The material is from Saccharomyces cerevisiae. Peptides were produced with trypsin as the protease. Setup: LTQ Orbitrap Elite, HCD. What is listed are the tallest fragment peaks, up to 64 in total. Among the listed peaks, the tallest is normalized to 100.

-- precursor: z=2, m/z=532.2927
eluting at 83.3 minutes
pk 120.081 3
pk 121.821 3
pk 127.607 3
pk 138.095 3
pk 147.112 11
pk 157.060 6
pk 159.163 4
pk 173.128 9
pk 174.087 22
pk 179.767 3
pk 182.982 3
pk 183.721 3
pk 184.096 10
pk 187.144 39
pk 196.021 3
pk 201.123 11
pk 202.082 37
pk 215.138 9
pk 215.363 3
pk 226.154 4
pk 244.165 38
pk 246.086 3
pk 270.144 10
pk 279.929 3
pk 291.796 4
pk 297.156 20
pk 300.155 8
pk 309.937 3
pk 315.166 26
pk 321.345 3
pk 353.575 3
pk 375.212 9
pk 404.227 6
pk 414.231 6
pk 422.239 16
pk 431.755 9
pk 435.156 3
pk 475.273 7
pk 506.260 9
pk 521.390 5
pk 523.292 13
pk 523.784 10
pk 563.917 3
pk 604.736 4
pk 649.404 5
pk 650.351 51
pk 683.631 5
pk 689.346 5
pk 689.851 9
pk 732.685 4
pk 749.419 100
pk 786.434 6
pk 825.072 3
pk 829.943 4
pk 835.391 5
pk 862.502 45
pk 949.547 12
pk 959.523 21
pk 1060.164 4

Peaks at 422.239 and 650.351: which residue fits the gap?
The interval measures 228.112 and matches lysine (K) with succinylation, residue mass 228.111.

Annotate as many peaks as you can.
120.081 [immonium F]; 147.112 [y1]; 173.128 [int. SI-CO]; 174.087 [a2]; 201.123 [int. SI]; 202.082 [b2]; 297.156 [b3-H2O]; 315.166 [b3]; 375.212 [y5++]; 404.227 [y3-H2O]; 414.231 [b4]; 422.239 [y3]; 431.755 [y6++]; 475.273 [y7++]; 523.292 [precursor-H2O++]; 523.784 [precursor-NH3++]; 650.351 [y4]; 749.419 [y5]; 862.502 [y6]

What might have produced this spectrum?
NSIVK[Succinyl]QFK - 0.99

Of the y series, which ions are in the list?
y1, y3, y4, y5, y6 and y7.

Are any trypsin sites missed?
Missed sites: 0.